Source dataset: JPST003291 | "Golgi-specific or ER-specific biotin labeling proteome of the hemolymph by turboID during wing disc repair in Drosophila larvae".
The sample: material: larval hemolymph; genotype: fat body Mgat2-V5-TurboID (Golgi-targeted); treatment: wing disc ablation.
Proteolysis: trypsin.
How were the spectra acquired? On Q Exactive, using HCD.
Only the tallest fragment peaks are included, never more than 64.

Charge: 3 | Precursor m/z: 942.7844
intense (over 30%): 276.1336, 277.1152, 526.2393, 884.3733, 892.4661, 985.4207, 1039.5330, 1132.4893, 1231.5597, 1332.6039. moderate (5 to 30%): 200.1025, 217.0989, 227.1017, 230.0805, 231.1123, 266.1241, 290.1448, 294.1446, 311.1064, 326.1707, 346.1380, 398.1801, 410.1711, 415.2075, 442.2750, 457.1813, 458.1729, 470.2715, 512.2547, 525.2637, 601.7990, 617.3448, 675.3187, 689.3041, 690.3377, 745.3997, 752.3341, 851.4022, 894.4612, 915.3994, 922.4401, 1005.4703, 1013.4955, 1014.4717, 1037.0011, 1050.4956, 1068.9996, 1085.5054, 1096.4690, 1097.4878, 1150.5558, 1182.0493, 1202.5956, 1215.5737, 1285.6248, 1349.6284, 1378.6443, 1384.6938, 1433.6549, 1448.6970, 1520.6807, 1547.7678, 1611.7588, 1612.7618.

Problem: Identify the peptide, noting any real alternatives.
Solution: KGGQVFQFFYM[Oxidation]VYPYHQPEVAQF
How sure: 0.99

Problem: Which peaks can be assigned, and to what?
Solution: 276.1336 -> y2-H2O, 1039.5330 -> b9, 526.2393 -> internal PYHQ, 892.4661 -> b8, 277.1152 -> y2-NH3, 1332.6039 -> b11-NH3, 1215.5737 -> y10, 1202.5956 -> b10, 745.3997 -> b7, 752.3341 -> internal PYHQPE, 470.2715 -> b5, 1068.9996 -> b17^2+, 690.3377 -> y6, 1182.0493 -> b19^2+, 617.3448 -> b6, 1612.7618 -> b13 13C, 1349.6284 -> b11, 294.1446 -> y2, 1611.7588 -> b13, 398.1801 -> internal PYH, 675.3187 -> b11^2+, 1448.6970 -> b12, 1547.7678 -> b13-CH4SO, 601.7990 -> b10^2+, 326.1707 -> internal PEV, 442.2750 -> a5, 1285.6248 -> b11-CH4SO, 410.1711 -> internal YM[Oxidation]V, 1378.6443 -> y11, 525.2637 -> internal PEVAQ, 458.1729 -> internal FYM[Oxidation], 1384.6938 -> b12-CH4SO

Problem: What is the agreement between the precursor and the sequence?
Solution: We calculate m/z 942.7843, so the error is +0.1 ppm.